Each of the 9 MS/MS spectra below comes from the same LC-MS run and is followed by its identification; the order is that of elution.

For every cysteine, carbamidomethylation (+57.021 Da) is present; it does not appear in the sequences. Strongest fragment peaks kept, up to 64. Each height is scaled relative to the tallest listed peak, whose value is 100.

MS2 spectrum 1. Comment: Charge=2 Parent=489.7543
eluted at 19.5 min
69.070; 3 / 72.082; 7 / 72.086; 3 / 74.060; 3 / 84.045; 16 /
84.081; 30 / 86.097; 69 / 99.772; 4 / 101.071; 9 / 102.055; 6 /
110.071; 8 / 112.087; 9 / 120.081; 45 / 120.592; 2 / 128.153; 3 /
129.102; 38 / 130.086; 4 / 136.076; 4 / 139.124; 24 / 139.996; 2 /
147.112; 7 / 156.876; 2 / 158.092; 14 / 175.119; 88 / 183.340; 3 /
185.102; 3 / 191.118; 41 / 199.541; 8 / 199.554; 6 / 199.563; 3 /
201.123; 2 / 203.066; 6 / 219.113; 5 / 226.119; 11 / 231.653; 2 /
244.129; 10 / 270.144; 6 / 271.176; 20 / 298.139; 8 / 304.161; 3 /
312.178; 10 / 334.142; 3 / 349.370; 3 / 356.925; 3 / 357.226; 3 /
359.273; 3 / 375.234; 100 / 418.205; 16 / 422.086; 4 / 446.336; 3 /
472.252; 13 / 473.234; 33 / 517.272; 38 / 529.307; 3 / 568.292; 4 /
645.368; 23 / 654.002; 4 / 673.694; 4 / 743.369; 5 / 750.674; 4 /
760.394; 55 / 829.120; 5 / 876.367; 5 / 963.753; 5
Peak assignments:
y1 +R 175.119
y2 +E 304.161
y3 +N 418.205
y4 +V 517.272
y5 +K 645.368
y6 +D 760.394
b2 +AF 219.113
b3 +D 334.142
y1-NH3 158.092
y6-NH3 743.369
a2 191.118
V immonium 72.082
E-H2O immonium 84.045
K-NH3 immonium 84.081
E immonium 102.055
R-NH3 immonium 112.087
F immonium 120.081
Peptide call: AFDKVNER (0.99)
Precursor mass error: +1.0 ppm
Matched intensity: 46%
Bond coverage: 6 of 7
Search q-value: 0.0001

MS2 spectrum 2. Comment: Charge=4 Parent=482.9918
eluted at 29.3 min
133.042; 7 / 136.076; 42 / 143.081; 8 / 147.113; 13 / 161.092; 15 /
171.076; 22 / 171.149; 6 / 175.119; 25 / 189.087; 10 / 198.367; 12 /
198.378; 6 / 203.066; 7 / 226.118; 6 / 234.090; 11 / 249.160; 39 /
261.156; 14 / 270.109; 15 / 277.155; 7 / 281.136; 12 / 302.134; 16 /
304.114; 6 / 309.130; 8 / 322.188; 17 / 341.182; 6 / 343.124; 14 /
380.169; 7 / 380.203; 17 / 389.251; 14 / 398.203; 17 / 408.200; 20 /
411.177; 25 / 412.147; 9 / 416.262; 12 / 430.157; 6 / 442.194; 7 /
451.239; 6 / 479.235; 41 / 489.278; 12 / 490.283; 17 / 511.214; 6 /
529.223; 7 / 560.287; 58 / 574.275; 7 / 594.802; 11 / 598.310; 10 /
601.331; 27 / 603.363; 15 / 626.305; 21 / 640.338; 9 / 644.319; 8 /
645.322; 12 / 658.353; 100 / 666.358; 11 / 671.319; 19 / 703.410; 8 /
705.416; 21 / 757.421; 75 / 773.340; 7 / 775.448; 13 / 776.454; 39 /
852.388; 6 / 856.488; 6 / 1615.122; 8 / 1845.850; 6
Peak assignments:
y1 +K 147.113
y2 +N 261.156
y3 +K 389.251
y5 +PD 601.331
y6 +G 658.353
y7 +V 757.421
y8 +V 856.488
b4 309.130
b5 +V 408.200
b6 +A 479.235
b7 +F 626.305
y6-H2O 640.338
a4 281.136
a5 380.203
a6 451.239
a7 598.310
internal GPD 270.109
internal SDV 302.134
internal TSD 304.114
internal PDK 341.182
internal GPDK 398.203
Peptide call: GGGHVAFSGTSDVVGPDKNK (0.99)
Precursor mass error: -0.4 ppm
Matched intensity: 42%
Bond coverage: 11 of 19
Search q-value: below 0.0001
Protein: Calcium-transporting ATPase (A0A5K4FAG2)
Residues: 318-337

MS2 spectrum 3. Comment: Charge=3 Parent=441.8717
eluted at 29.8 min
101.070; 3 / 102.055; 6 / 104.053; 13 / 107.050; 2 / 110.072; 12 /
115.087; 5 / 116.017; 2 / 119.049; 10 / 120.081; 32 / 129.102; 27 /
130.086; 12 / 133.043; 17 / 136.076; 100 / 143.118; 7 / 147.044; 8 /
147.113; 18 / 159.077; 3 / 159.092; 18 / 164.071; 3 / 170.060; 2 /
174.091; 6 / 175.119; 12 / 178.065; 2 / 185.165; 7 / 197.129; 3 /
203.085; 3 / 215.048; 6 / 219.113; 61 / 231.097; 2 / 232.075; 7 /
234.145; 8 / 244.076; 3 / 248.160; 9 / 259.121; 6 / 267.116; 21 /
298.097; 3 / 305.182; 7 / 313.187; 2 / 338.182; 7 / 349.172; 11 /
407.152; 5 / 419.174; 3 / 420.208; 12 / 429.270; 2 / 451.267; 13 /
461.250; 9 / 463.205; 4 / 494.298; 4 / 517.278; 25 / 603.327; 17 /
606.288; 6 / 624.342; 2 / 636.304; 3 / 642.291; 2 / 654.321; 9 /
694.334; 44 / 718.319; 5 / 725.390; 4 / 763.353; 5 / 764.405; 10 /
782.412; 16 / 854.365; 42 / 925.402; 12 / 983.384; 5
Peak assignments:
y1 +K 147.113
y2 +S 234.145
y3 +A 305.182
y4 +D 420.208
y5 +W 606.288
b6 718.319
y1-H2O 129.102
y1-NH3 130.086
b6-CH4SO 654.321
E immonium 102.055
M immonium 104.053
W immonium 159.092
Peptide call: M[Oxidation]RLEGDWDASK (0.90)
Precursor mass error: +0.6 ppm
Matched intensity: 19%
Bond coverage: 5 of 10
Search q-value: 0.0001

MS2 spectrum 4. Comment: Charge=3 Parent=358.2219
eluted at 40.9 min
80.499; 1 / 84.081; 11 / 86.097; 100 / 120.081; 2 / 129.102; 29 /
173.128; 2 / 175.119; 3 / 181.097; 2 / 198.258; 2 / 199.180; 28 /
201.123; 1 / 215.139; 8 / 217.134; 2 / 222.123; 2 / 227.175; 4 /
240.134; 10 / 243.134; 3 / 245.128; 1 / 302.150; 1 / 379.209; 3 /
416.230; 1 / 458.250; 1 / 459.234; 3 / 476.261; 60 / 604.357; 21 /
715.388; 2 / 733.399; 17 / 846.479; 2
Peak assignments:
y1 +R 175.119
y3 +FG 379.209
y4 +P 476.261
y5 +K 604.357
y6 +E 733.399
y7 +I 846.479
b2 +LI 227.175
y4-H2O 458.250
y4-NH3 459.234
y6-H2O 715.388
a2 199.180
internal IE-CO 215.139
internal PF-CO 217.134
internal IE 243.134
internal PF 245.128
internal PFG 302.150
K-NH3 immonium 84.081
L/I immonium 86.097
F immonium 120.081
Peptide call: LIIEKPFGR (0.99)
Precursor mass error: -0.2 ppm
Matched intensity: 84%
Bond coverage: 6 of 8
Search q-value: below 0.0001
Protein: Glucose-6-phosphate 1-dehydrogenase (A0A5K4F9P4)
Residues: 164-172

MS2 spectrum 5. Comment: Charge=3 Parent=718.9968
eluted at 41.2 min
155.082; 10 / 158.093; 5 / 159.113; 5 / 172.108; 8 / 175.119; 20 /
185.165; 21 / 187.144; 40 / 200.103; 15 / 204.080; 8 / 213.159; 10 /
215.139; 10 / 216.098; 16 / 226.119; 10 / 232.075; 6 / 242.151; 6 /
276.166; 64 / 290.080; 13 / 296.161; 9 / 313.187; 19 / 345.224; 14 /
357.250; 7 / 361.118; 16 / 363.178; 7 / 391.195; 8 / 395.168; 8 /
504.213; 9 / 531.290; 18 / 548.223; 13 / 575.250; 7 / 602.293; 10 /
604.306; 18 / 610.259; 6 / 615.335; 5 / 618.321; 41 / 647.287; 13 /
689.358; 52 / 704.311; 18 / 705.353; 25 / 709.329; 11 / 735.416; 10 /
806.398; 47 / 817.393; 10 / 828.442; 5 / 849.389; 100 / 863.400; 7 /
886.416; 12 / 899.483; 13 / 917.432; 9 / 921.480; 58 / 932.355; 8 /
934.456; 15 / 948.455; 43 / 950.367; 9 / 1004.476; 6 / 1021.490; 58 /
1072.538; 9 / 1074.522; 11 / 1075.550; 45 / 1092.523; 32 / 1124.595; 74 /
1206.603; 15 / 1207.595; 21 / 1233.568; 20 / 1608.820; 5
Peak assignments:
y1 +R 175.119
y2 +T 276.166
y3 +D 391.195
y5 +NV 604.306
y6 +T 705.353
y7 +T 806.398
y8 +Q 934.456
y9 +S 1021.490
y10 +A 1092.523
b2 +TL 215.139
b4 +CE 504.213
b5 +A 575.250
b8 +CSQ 950.367
y1-NH3 158.093
y8-NH3 917.432
y10-H2O 1074.522
b8-H2O 932.355
a2 187.144
internal QLA 313.187
internal CEA 361.118
Peptide call: TLCEACSQLASQTTNVDTR (0.99)
Precursor mass error: +0.2 ppm
Matched intensity: 35%
Bond coverage: 13 of 18
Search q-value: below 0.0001

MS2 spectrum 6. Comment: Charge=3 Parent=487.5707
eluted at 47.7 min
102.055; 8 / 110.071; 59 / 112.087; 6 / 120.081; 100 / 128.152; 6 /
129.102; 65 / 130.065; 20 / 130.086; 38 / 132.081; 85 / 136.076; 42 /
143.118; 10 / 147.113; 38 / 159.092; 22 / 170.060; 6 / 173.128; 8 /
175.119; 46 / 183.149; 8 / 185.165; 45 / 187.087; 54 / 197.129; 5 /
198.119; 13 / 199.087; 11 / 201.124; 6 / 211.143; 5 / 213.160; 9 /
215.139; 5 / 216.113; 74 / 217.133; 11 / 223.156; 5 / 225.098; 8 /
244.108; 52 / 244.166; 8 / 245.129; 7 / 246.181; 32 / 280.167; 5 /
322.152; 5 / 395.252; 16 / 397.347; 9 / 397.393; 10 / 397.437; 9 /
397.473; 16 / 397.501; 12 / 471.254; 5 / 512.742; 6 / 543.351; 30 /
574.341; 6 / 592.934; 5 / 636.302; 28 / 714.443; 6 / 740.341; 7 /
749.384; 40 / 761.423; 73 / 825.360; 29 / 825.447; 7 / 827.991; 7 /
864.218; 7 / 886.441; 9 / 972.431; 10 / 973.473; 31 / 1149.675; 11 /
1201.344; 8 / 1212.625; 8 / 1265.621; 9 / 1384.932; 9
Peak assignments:
y1 +K 147.113
y2 +V 246.181
y5 +CTE 636.302
y6 +I 749.384
y7 +H 886.441
y8 +S 973.473
b2 +GW 244.108
y1-H2O 129.102
y1-NH3 130.086
a2 216.113
internal PSH 322.152
E immonium 102.055
H immonium 110.071
F immonium 120.081
W immonium 159.092
Peptide call: GWFPSHICTEVK (0.99)
Precursor mass error: -1.1 ppm
Matched intensity: 45%
Bond coverage: 7 of 11
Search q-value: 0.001

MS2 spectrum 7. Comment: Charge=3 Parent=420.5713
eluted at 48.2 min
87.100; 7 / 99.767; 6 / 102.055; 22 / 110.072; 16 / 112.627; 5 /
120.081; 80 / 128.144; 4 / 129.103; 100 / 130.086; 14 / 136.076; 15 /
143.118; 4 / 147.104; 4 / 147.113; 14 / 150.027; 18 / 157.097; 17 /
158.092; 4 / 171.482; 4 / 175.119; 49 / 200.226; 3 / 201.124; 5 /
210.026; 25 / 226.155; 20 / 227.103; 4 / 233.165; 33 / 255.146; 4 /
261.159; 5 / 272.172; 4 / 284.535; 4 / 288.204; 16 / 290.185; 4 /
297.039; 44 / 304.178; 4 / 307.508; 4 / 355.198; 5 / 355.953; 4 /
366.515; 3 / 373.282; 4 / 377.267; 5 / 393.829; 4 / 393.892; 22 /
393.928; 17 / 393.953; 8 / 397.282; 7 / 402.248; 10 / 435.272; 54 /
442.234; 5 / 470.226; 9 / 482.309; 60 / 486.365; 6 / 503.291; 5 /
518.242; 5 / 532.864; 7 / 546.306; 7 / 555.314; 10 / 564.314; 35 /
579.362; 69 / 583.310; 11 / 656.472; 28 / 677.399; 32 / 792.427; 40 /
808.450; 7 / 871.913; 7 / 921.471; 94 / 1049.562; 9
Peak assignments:
y1 +R 175.119
y2 +L 288.204
y3 +F 435.272
y4 +E 564.314
y5 +L 677.399
y6 +D 792.427
y7 +E 921.471
y8 +K 1049.562
b5 583.310
y1-NH3 158.092
y4-H2O 546.306
a5 555.314
internal PKED 470.226
internal LEFL 503.291
E immonium 102.055
F immonium 120.081
Peptide call: LPKEDLEFLR (0.99)
Precursor mass error: -0.1 ppm
Matched intensity: 42%
Bond coverage: 8 of 9
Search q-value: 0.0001
Protein: Putative neuronal calcium sensor (A0A3Q0KH73)
Residues: 11-20
Probable second peptide in the scan: SPGILLIK [z=2] - y1 147.113, b4 355.198, y3 373.282, y4 486.365, y6 656.472

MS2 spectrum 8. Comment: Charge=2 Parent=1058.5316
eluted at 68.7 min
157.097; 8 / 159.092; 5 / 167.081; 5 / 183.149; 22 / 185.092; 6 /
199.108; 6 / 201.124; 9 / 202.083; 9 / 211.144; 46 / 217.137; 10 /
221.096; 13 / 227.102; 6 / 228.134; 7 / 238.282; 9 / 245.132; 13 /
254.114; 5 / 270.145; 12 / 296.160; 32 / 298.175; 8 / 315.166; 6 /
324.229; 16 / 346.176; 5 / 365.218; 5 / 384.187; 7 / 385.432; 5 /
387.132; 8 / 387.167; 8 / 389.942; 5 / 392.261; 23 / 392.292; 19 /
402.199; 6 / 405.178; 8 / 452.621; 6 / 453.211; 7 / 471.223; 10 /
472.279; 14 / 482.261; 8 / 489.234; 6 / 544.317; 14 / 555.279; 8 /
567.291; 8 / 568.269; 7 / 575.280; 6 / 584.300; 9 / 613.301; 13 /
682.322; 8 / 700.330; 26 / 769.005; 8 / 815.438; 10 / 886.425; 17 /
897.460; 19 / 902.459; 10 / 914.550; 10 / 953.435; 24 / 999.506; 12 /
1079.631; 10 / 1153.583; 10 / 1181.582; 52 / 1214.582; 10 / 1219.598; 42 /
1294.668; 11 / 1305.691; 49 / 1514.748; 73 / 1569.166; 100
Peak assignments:
y2 +MA 221.096
y5 +PII 544.317
y8 +PSS 815.438
y9 +S 902.459
y12 +PGY 1219.598
y15 +PPT 1514.748
b2 +IN 228.134
b3 +S 315.166
b4 +S 402.199
b9 897.460
b12 +PGY 1214.582
b4-H2O 384.187
b6-H2O 584.300
internal PPT 296.160
internal LSP 298.175
internal PII 324.229
internal PGYS 405.178
internal PSSPI 482.261
internal PPTPGY 613.301
Peptide call: INSSLSPPTPGYSPSSPIIMA (0.85)
Precursor mass error: -3.4 ppm
Matched intensity: 32%
Bond coverage: 9 of 20
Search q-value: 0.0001

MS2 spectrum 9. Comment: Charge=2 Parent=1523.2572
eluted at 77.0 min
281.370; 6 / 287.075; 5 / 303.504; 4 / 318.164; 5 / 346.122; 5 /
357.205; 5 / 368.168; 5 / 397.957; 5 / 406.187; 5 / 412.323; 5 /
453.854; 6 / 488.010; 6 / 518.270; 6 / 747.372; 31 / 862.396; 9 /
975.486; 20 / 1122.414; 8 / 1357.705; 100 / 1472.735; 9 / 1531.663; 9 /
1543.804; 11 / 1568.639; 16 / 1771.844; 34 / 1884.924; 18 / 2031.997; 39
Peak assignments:
y4 518.270
y7 +ASA 747.372
y8 +D 862.396
y9 +L 975.486
y13 1357.705
y17 1771.844
y18 +L 1884.924
y19 +F 2031.997
internal SEE 346.122
Peptide call: INGASEESLIFLNDANPTALLDASANTQR (0.90)
Precursor mass error: -1.7 ppm
Matched intensity: 71%
Bond coverage: 8 of 28
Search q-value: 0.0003

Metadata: The biological source of the sample is Schistosoma mansoni. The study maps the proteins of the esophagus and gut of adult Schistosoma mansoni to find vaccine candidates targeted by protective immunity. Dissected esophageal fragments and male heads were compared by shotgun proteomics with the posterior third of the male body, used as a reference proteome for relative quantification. Experimental condition: material: esophageal fragment; time: adult, 45 days after mouse infection. Protease used: trypsin.